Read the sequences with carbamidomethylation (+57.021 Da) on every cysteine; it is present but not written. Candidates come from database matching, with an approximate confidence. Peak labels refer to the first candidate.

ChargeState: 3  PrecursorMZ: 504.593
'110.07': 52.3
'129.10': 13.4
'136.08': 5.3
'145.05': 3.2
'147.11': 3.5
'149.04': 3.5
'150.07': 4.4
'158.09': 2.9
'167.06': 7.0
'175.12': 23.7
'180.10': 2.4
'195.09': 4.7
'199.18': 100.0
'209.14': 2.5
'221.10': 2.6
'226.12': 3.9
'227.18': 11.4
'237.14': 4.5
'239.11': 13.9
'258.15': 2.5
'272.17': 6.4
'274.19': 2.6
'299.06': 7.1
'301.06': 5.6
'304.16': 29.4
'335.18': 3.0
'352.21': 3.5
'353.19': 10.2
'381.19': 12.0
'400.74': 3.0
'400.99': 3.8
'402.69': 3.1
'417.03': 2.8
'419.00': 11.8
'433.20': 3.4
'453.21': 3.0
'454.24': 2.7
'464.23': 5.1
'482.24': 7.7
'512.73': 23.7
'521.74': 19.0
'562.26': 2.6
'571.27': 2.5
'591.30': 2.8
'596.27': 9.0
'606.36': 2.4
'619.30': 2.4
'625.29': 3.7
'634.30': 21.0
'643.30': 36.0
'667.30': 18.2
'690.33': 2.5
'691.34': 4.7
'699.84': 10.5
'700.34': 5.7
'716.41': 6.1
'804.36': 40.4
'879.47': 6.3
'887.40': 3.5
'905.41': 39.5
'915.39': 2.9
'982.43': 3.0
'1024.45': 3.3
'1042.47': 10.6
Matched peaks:
| m/z | ion |
|---|---|
| 175.12 | y1 +R |
| 304.16 | y2 +E |
| 433.20 | y3 +E |
| 596.27 | y4 +Y |
| 667.30 | y5 +A |
| 804.36 | y6 +H |
| 402.69 | y6++ |
| 905.41 | y7 +T |
| 453.21 | y7++ |
| 1042.47 | y8 +H |
| 521.74 | y8++ |
| 571.27 | y9++ +V |
| 643.30 | y11++ +GS |
| 699.84 | y12++ +I |
| 227.18 | b2 +LI |
| 158.09 | y1-NH3 |
| 887.40 | y7-H2O |
| 1024.45 | y8-H2O |
| 512.73 | y8-H2O++ |
| 562.26 | y9-H2O++ |
| 634.30 | y11-H2O++ |
| 199.18 | a2 |
| 209.14 | internal VH-CO |
| 221.10 | internal HT-H2O |
| 237.14 | internal VH |
| 239.11 | internal HT |
| 258.15 | internal IGS |
| 381.19 | internal GSVH |
| 110.07 | imm. H |
| 136.08 | imm. Y |
Likeliest peptide: LIGSVHTHAYEER
Probability correct: 99%
Molecular formula: C66H102N20O21 | Calculated mass: 1510.7528 Da | Matched intensity: 76% | Bond coverage: 11 of 12 | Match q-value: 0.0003 | Protein's organism: Chlamydomonas reinhardtii | Observed mass: 1510.757 Da | Residues the ladder does not order: G3-S4

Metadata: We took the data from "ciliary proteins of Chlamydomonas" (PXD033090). Sample organism: Chlamydomonas reinhardtii. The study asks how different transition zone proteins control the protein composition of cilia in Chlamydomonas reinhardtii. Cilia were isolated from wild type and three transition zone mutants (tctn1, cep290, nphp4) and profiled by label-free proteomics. Recorded for this sample: strain: 21gr (CC-1690, mt+); genotype: wild type; material: cilia. The proteins had been digested by trypsin. Precursors were fragmented using HCD; instrument: Q Exactive HF.